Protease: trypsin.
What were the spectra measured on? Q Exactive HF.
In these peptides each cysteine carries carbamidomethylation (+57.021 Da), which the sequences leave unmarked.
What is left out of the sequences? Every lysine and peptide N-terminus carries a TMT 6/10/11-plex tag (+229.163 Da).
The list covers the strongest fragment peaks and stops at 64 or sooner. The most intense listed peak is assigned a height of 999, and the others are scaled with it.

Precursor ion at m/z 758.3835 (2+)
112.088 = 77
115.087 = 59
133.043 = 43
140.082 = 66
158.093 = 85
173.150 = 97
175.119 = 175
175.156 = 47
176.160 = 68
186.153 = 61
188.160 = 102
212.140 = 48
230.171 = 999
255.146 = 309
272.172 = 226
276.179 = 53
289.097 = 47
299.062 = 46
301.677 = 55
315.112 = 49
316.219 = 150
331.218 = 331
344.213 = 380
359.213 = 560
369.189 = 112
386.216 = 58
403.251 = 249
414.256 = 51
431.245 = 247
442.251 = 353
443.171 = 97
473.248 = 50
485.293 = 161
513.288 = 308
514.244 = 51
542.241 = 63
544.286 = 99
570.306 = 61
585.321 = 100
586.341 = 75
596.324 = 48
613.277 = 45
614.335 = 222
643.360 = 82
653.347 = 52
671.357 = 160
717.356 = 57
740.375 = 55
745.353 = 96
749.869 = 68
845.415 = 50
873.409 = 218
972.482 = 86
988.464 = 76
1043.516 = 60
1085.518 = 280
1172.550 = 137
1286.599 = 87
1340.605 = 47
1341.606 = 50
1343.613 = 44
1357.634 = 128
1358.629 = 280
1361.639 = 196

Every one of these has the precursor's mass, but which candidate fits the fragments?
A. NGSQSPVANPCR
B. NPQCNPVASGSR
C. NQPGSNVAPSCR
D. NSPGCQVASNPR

Candidate D. The b and y ions that match come to 3 for A, 3 for B, 3 for C and 16 for D.

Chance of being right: 99%
Ion assignments:
- Imm-R-NH3, 112.088
- Imm-C(cam), 133.043
- y1-NH3, 158.093
- y1, 175.119
- tag ion, 230.171
- y2-NH3, 255.146
- y2, 272.172
- int(PGC), 315.112
- a1, 316.219
- b1, 344.213
- y3-NH3, 369.189
- y3, 386.216
- a2, 403.251
- b2, 431.245
- int(PGCQ), 443.171
- y4, 473.248
- int(PGCQV), 542.241
- y5, 544.286
- b4, 585.321
- int(PGCQVA), 613.277
- y6, 643.360
- a5, 717.356
- b5, 745.353
- precursor-NH3++, 749.869
- a6, 845.415
- b6, 873.409
- b7, 972.482
- y9, 988.464
- b8, 1043.516
- y10, 1085.518
- y11, 1172.550